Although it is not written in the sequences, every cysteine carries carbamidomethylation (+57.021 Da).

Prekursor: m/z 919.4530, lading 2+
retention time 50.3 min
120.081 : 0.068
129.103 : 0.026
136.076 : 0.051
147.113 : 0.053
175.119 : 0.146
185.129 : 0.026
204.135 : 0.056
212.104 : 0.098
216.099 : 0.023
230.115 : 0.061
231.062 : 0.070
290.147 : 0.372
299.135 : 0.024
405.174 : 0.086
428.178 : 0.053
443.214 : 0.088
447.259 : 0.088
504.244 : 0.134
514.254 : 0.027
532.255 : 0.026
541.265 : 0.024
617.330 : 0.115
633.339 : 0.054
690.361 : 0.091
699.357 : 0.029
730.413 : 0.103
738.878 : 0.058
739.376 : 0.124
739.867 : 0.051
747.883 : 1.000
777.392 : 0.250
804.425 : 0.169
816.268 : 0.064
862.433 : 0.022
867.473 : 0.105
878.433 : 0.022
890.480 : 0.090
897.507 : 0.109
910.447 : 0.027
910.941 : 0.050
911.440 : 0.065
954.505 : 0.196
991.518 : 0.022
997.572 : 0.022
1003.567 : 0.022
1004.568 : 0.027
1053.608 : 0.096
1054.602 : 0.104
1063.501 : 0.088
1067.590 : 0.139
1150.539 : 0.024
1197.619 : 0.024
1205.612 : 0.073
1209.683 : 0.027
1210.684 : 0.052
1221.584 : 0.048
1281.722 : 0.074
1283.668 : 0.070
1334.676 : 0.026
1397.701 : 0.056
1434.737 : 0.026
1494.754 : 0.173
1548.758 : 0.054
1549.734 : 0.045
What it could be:
- DDIPNSELSHLIVDDR - very high, 99%
Elemental formula: C77H124N22O30; Monoisotopic mass: 1836.8854 Da; Error: +3.3 ppm; Organism: Homo sapiens; Residues the ladder does not order: S6-E7
Peak identities: 747.883 [y13(2+)], 290.147 [y2], 954.505 [y8], 1494.754 [y13], 804.425 [y14(2+)], 175.119 [y1], 1067.590 [y9], 504.244 [y4], 739.376 [y13-17(2+)], 617.330 [y5], 867.473 [y7], 730.413 [y6], 212.104 [internal PN], 443.214 [internal IVDD], 405.174 [y3], 1283.668 [y11], 231.062 [b2], 911.440 [precursor-17(2+) 13C], 738.878 [y13-18(2+)], 1397.701 [y12], 1548.758 [b14], 428.178 [internal PNSE], 910.941 [precursor-17(2+)], 1221.584 [b11], 699.357 [y12(2+)], 910.447 [precursor-18(2+)], 1334.676 [b12], 541.265 [internal PNSEL], 299.135 [internal PNS]

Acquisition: The analysed material came from Homo sapiens. The experiment used HCD for fragmentation.